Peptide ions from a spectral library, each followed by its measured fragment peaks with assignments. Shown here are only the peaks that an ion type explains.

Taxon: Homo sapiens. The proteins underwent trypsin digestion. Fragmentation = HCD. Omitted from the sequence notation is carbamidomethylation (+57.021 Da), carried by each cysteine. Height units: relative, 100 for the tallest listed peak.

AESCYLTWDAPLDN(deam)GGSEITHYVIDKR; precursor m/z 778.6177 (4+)
110.071	15	imm H
136.076	14	imm Y
159.092	22	imm W
173.092	13	a(2)
175.119	31	y(1)
201.087	13	b(2)
303.214	100	y(2)
326.171	26	internal PLD
403.161	16	internal TWD
411.133	11	internal SCY
441.199	11	internal PLDN(deam)
531.325	10	y(4)
630.392	10	y(5)
638.988	13	y(17)(3+)
724.295	10	b(6)
737.886	26	y(13)(2+)
793.456	21	y(6)
795.399	37	y(14)(2+)
852.912	44	y(15)(2+)
909.453	16	y(16)(2+)
930.518	14	y(7)
948.976	9	y(17)-H2O(2+)
957.980	25	y(17)(2+)
1031.561	23	y(8)
1144.648	8	y(9)
1242.594	9	y(22)-NH3(2+)
Conf.: almost certain

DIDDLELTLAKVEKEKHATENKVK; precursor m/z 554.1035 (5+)
129.102	51	y(1)-H2O
130.086	7	y(1)-NH3
147.112	15	y(1)
187.144	12	internal LT-CO
201.123	100	a(2)
215.138	18	internal LT
229.118	15	b(2)
231.061	17	internal DD
243.134	12	internal LE
326.134	6	b(3)-H2O
344.144	14	b(3)
344.181	6	internal ELT
459.172	6	b(4)
463.756	13	y(8)(2+)
473.186	5	internal DDLE
580.332	7	y(15)(3+)
618.025	17	y(16)(3+)
651.708	22	y(17)(3+)
689.401	20	y(18)(3+)
718.413	6	y(6)
732.414	28	y(19)(3+)
770.112	8	y(20)(3+)
770.432	16	y(13)(2+)
789.447	8	y(7)
834.481	11	y(14)(2+)
861.489	6	y(15)-NH3(2+)
869.994	15	y(15)(2+)
977.067	6	y(17)(2+)
Conf.: almost certain